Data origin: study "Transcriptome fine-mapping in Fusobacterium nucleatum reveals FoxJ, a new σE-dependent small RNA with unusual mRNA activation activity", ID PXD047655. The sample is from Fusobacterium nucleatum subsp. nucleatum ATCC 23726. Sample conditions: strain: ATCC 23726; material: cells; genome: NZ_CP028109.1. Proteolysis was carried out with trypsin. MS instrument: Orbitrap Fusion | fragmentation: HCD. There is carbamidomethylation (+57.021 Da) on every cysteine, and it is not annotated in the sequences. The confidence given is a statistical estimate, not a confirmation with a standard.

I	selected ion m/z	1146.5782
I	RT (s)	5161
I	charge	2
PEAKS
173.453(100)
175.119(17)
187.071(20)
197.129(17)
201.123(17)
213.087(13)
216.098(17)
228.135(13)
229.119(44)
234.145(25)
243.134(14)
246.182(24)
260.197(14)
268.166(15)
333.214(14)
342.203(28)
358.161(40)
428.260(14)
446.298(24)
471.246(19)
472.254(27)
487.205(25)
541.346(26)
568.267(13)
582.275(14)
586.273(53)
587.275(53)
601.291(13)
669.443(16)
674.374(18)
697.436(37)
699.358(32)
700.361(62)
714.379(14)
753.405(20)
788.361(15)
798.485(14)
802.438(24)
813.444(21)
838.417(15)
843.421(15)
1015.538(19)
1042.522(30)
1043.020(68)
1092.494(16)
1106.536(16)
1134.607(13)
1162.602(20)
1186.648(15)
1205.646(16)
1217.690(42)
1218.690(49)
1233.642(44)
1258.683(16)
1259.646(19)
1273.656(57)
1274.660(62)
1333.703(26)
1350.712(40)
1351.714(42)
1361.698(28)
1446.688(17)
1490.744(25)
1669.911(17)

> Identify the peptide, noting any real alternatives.
1. RGTIIGVTGCFAQEQGEELVK [0.90]

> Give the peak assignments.
y(2) (246.18), y(6) (674.37), y(7) (802.44), b(4) (428.26), b(5) (541.35), b(7) (697.44), b(8) (798.49), b(10) (1015.54), b(11) (1162.60), b(12) (1233.64), b(13) (1361.70), b(14) (1490.74), b(16)²⁺ (838.42), a(7) (669.44), a(11) (1134.61), a(12) (1205.65), a(13) (1333.70), int. ELV (342.20), int. EELV (471.25)

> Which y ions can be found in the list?
y2, y6 and y7.